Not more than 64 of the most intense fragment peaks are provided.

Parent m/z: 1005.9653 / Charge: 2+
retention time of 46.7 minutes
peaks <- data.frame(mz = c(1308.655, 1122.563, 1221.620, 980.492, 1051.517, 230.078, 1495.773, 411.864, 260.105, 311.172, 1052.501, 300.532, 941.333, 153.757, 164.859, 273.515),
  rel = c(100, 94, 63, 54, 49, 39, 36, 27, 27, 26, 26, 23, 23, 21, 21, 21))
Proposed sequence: NDADTWSVAASYQINEAR
Conf.: probable, 90%
Modifications: none | Elemental formula: C85H127N25O32 | Theoretical neutral mass: 2009.9079 Da | Neutral mass: 2009.916 Da
Annotated peaks: {"b2": 230.078, "y8": 980.492, "y9": 1051.517, "y10": 1122.563, "y11": 1221.620, "y12": 1308.655}

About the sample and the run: Conditions of this sample: organism: Turritopsis sp; material: early stolon; treatment: mechanical injury. Proteolysis was carried out with trypsin. Spectra from LTQ Orbitrap, fragmentation method HCD.